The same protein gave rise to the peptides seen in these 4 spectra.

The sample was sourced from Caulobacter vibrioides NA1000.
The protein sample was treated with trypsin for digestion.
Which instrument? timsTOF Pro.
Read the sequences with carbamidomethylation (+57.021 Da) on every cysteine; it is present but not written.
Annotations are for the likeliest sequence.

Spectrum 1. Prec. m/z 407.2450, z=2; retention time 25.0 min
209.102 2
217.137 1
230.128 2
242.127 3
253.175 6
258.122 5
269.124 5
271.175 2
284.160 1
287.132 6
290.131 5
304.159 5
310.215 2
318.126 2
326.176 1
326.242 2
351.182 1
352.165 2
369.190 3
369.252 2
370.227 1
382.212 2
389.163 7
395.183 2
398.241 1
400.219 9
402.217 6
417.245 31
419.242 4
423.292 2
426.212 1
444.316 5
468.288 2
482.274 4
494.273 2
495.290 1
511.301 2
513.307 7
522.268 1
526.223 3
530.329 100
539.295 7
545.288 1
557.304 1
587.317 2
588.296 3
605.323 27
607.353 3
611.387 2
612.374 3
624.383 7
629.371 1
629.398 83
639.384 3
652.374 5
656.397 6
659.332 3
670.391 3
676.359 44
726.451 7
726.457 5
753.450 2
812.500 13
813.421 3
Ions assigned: b3 284.160; y2-NH3 287.132; y2 304.159; internal PVI 310.215; internal VIL 326.242; prec-H2O(2+) 398.241; y3-NH3 400.219; y3 417.245; y4-NH3 513.307; y4 530.329; y5-H2O 611.387; y5-NH3 612.374; y5 629.398; y6 726.451
Sequences that fit:
* SPVILER (prob. 99%)

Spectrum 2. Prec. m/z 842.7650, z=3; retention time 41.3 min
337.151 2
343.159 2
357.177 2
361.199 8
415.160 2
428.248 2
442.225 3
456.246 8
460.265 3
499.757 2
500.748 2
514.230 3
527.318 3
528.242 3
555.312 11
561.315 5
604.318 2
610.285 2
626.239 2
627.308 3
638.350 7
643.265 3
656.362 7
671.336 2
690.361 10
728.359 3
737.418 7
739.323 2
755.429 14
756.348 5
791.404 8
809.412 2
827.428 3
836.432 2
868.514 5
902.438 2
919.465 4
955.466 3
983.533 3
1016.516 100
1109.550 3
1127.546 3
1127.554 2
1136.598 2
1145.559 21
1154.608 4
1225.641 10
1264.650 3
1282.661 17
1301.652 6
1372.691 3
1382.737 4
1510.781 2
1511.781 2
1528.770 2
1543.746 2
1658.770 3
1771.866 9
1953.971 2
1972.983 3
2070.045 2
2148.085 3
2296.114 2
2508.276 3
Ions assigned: internal DGAV 343.159; internal LDGA 357.177; y2 361.199; a5 428.248; b5 456.246; y3 460.265; y8-H2O(2+) 499.757; a6 527.318; b6 555.312; y4 561.315; b7-H2O 638.350; b7 656.362; y5 690.361; b8-H2O 737.418; b8 755.429; y6 791.404; b9 868.514; y7-NH3 902.438; y7 919.465; b10 983.533; y8 1016.516; y9-H2O 1127.546; b12-H2O 1136.598; y9 1145.559; b12 1154.608; b13 1225.641; b14-H2O 1264.650; b14 1282.661; y11 1301.652; y12 1372.691; b16 1510.781; b16 iso1 1511.781; y14 1543.746; y15 1658.770; y16 1771.866; y18-H2O 1953.971; b22-H2O 2148.085; y22-H2O 2296.114
Sequences that fit:
* VLDGAVTVLDGNAGVEPQTETVWR (prob. 99%)

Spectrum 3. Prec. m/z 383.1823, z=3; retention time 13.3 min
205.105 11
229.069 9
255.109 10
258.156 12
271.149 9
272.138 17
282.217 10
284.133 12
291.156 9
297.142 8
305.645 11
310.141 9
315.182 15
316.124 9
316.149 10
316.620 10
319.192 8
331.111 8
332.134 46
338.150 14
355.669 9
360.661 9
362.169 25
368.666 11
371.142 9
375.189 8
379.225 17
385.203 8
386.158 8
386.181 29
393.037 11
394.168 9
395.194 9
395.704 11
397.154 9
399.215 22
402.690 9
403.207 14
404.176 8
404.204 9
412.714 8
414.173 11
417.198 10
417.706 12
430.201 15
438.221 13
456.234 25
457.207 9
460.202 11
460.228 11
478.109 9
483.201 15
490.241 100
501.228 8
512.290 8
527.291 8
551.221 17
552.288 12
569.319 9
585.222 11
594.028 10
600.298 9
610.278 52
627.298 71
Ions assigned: y2-H2O 271.149; y2-NH3 272.138; internal SNN 316.124; y3-NH3 386.181; y3 403.207; b7(2+) 430.201; y4 490.241; y5-NH3 610.278; y5 627.298
Sequences that fit:
* M(ox)LLM(ox)HSNNR (prob. 85%)

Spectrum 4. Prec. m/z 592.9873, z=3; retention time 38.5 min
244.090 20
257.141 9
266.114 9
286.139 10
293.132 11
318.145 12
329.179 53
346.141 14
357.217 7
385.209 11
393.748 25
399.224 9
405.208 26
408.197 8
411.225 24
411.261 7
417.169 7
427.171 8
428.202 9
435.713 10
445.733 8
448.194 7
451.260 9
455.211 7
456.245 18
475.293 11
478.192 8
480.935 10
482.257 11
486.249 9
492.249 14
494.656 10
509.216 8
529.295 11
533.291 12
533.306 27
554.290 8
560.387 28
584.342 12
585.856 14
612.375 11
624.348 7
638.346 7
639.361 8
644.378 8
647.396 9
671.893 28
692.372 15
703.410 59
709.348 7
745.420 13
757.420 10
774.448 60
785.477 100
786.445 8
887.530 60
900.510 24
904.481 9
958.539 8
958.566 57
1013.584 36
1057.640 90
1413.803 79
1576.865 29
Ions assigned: internal AGD 244.090; internal GDI 286.139; b3-H2O 346.141; internal GDIV 385.209; internal DIVA 399.224; y3 405.208; b4-H2O 417.169; y4 533.306; y11(2+) 585.856; y13(2+) 671.893; y6 703.410; y7-NH3 757.420; y7 774.448; y8 887.530; y9 958.566; y10 1057.640; y14 1413.803; y15 1576.865
Sequences that fit:
* EAYAGDIVALAGLKETR (prob. 99%)

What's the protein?
Elongation factor G (fusA, B8H414).

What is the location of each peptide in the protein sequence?
VLDGAVTVLDGNAGVEPQTETVWR (98-121), MLLMHSNNR (355-363), EAYAGDIVALAGLKETR (368-384), SPVILER (395-401).

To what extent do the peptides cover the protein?
In residues: 57 of 692, or 8%.